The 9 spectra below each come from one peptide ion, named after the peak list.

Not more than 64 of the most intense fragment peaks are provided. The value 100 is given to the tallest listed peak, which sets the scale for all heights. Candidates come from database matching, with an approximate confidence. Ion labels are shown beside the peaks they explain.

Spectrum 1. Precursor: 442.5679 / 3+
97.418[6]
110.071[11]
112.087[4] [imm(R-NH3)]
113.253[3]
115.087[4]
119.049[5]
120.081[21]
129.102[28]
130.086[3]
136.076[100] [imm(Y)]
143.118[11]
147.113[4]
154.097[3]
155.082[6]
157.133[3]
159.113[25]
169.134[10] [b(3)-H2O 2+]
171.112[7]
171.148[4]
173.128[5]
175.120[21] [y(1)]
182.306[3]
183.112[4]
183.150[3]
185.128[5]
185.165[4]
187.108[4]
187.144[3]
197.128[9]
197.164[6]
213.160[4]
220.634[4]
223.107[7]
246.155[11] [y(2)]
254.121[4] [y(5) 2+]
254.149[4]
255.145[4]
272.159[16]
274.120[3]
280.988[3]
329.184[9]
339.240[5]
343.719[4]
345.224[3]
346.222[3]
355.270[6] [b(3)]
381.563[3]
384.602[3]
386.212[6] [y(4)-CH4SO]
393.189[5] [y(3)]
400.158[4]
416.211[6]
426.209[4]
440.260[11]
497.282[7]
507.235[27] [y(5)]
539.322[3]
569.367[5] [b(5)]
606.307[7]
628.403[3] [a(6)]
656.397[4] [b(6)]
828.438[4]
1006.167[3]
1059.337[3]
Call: KIIVDSYGGM(ox)AR (confidence 99%)
PTMs: oxidation on M10 | Elemental formula: C57H96N16O18S | Monoisotopic mass: 1324.6809 Da | Measured neutral mass: 1324.682 Da

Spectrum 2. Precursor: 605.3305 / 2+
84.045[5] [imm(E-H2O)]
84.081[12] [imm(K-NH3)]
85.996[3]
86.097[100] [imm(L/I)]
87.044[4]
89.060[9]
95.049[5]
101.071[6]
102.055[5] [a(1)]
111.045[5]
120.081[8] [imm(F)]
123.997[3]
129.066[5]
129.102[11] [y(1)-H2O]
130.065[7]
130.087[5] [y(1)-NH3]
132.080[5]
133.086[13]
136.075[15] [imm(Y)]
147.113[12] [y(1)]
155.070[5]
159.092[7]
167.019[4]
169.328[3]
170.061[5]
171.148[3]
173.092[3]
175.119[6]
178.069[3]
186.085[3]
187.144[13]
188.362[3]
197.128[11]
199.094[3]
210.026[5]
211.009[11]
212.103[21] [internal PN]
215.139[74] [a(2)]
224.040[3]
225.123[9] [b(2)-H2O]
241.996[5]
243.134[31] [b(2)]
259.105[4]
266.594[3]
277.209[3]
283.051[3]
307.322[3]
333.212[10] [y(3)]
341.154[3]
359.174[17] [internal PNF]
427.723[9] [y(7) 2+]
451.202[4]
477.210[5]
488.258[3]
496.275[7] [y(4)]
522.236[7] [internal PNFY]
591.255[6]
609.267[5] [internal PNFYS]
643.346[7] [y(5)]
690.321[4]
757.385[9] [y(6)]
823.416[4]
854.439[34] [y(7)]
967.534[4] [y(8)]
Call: EIIPNFYSVK (confidence 99%)
PTMs: none | Elemental formula: C58H88N12O16 | Monoisotopic mass: 1208.6441 Da | Measured neutral mass: 1208.646 Da

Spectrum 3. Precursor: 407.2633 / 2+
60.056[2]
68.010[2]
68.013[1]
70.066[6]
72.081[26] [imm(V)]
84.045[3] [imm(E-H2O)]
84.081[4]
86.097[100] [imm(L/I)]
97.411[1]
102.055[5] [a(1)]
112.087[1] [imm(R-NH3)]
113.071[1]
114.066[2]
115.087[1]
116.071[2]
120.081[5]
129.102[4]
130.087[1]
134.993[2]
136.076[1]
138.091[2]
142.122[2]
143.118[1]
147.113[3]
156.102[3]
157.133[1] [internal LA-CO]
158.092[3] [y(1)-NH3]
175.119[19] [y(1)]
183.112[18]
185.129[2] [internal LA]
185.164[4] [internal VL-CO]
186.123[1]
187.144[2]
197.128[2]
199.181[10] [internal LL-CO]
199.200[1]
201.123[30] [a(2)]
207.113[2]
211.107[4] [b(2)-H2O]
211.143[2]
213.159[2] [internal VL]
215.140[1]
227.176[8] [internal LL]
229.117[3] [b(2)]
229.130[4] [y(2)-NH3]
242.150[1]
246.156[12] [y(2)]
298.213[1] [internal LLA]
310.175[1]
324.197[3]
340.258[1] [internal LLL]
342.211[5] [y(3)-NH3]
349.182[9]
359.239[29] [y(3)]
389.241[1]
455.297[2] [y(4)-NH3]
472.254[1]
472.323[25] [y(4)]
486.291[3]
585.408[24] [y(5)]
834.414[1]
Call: EVLLLAR (confidence 95%)
PTMs: none | Elemental formula: C37H68N10O10 | Monoisotopic mass: 812.5120 Da | Measured neutral mass: 812.512 Da

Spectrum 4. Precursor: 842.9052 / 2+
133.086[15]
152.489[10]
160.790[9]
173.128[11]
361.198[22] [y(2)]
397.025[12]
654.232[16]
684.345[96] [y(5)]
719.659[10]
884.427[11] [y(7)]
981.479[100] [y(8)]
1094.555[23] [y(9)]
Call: SM(ox)GDAILPAEPPEWR (confidence 90%)
PTMs: oxidation on M2 | Elemental formula: C74H113N19O24S | Monoisotopic mass: 1683.7927 Da | Measured neutral mass: 1683.796 Da

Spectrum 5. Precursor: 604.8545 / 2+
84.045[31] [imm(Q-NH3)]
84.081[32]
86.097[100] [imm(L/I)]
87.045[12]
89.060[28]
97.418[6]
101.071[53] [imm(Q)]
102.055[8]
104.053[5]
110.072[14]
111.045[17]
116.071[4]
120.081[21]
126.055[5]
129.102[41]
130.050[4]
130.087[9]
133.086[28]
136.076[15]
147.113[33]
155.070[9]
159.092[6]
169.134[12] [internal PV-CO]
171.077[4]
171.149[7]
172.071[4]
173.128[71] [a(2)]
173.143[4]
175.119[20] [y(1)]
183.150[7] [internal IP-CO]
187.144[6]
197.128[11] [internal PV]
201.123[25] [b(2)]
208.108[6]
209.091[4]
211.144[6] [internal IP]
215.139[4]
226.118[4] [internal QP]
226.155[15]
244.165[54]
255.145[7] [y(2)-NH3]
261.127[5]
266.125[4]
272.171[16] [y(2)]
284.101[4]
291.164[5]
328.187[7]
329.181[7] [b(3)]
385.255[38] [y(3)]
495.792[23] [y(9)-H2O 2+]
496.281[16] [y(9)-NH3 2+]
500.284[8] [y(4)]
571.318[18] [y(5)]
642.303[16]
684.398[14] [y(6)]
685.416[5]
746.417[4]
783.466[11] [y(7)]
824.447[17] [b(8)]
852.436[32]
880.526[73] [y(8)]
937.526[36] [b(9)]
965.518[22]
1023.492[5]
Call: TVQPVLADIPR (confidence 99%)
PTMs: none | Elemental formula: C54H93N15O16 | Monoisotopic mass: 1207.6925 Da | Measured neutral mass: 1207.694 Da

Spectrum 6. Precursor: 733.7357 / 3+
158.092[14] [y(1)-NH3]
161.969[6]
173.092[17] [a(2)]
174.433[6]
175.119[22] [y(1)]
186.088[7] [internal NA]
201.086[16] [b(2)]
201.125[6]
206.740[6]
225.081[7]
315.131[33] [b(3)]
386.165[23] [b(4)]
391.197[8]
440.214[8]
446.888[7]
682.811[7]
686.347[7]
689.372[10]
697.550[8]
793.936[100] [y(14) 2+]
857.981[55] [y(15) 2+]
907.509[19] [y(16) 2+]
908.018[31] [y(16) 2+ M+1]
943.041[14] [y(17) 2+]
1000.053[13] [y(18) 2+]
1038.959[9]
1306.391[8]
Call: AENAVKPLIAERNYAEALAR (confidence 90%)
PTMs: none | Elemental formula: C96H159N29O30 | Monoisotopic mass: 2198.1808 Da | Measured neutral mass: 2198.185 Da

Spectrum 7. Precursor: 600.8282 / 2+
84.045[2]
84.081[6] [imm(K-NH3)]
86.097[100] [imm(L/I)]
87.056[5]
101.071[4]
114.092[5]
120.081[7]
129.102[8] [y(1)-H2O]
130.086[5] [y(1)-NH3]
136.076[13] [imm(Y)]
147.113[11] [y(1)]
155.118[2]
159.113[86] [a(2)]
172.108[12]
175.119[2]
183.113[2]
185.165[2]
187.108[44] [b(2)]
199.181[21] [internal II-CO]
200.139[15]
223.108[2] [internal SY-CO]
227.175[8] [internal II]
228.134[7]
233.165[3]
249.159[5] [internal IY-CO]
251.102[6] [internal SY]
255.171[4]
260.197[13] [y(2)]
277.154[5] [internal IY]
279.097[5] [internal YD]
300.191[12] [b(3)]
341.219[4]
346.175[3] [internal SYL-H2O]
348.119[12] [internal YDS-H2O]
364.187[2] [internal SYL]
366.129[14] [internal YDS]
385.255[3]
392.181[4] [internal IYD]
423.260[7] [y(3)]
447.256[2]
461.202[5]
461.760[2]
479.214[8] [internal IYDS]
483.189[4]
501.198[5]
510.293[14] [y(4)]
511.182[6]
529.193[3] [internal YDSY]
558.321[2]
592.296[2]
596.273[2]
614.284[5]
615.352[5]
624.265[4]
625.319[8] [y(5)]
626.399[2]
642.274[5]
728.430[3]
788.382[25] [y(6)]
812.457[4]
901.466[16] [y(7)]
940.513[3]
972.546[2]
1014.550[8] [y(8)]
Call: SVIIYDSYLK (confidence 99%)
PTMs: none | Elemental formula: C57H89N11O17 | Monoisotopic mass: 1199.6438 Da | Measured neutral mass: 1199.642 Da

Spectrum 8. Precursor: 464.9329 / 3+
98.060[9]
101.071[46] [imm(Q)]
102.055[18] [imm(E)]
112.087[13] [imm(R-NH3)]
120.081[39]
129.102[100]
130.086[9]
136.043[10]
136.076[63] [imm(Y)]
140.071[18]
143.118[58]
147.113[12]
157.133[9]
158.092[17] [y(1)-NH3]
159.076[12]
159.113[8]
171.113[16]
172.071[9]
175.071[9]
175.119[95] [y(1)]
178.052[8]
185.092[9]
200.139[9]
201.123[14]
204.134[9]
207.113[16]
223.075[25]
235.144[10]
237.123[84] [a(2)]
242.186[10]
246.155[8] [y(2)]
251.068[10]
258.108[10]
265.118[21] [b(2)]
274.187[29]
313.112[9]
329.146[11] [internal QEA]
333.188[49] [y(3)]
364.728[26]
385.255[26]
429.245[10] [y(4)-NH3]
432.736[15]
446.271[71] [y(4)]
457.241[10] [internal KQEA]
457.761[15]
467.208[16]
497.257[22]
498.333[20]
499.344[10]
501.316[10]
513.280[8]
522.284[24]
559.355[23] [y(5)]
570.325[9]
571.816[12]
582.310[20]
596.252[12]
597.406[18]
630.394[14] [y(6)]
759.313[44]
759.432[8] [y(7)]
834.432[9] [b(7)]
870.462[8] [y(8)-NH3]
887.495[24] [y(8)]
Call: TYLKQEAILSAR (confidence 99%)
PTMs: none | Elemental formula: C62H105N17O19 | Monoisotopic mass: 1391.7773 Da | Measured neutral mass: 1391.777 Da

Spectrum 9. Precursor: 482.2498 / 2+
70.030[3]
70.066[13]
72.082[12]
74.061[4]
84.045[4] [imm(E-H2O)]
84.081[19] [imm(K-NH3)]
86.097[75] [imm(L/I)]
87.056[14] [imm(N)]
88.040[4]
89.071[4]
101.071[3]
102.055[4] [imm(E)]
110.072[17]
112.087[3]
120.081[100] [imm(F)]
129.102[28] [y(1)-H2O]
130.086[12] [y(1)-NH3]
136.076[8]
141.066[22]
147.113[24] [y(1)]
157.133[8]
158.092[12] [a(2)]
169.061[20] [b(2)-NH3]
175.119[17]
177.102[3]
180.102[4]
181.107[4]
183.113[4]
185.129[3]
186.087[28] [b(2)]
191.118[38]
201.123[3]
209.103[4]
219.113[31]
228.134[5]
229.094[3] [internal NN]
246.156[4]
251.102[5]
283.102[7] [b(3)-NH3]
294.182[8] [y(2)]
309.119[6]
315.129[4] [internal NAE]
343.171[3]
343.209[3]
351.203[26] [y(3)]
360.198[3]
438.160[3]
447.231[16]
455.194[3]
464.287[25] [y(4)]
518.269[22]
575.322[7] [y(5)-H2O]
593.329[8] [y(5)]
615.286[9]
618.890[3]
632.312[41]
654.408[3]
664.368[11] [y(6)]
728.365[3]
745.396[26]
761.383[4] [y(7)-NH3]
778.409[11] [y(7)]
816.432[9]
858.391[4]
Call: ANNAELGFK (confidence 99%)
PTMs: none | Elemental formula: C42H66N12O14 | Monoisotopic mass: 962.4821 Da | Measured neutral mass: 962.485 Da

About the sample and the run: enzyme=trypsin. Precursors were fragmented using HCD; instrument: Q Exactive.